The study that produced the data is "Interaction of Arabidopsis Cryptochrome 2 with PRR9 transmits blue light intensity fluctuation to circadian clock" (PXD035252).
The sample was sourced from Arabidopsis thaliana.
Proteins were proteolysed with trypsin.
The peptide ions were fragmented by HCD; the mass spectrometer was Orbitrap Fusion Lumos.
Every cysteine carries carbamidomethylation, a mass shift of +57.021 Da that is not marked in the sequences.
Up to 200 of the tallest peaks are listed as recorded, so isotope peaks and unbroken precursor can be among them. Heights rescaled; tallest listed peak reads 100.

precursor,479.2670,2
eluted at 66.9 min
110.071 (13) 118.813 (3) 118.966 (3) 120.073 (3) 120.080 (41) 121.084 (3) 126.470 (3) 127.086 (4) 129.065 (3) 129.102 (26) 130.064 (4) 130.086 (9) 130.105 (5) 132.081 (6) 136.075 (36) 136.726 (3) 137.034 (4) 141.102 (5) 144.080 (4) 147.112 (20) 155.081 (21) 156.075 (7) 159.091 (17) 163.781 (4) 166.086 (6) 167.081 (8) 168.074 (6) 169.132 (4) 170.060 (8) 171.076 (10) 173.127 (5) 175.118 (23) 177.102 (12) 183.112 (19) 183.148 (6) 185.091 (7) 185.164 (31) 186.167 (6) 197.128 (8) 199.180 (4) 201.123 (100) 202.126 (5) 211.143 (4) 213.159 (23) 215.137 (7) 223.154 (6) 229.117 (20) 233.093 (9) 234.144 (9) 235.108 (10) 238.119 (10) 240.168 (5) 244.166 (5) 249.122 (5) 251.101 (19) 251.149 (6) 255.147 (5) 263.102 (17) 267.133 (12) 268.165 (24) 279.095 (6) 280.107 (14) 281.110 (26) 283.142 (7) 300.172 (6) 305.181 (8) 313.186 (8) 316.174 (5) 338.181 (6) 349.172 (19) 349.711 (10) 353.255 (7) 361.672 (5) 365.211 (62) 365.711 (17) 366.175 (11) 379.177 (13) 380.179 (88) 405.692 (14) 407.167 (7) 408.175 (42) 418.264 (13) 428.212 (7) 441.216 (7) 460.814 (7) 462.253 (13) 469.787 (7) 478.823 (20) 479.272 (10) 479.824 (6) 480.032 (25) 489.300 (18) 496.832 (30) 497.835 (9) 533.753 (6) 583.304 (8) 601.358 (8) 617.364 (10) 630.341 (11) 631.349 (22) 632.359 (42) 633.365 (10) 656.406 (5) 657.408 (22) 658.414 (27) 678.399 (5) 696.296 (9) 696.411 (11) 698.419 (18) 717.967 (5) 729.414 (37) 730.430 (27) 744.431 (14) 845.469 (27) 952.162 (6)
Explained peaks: y(1) (147.112), y(3) (349.172), y(4) (462.253), y(6) (632.359), y(7) (729.414), y(7)++ (365.211), b(2) (229.117), y(1)-H2O (129.102), y(1)-NH3 (130.086), a(2) (201.123), LPG internal (268.165), PGLISD internal (583.304), y(1)-H2O isotope (130.105), a(2) isotope (202.126), y(7)++ isotope (365.711), y(6) isotope (633.365)
Candidates:
1) DLPGLISDK: fairly high
Modifications: none
Chemical formula: C42H72N10O15
Precursor error: +1.7 ppm
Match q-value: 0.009
Stretches of unproven order: D1-L2, G4-L5, S7-D8
Further peaks fit a co-eluting peptide: IDLQALASK/2 at m/z 479.78, with y(2) (234.144), y(3) (305.181), y(4) (418.264), y(5) (489.300), y(6) (617.364), y(8) (845.469)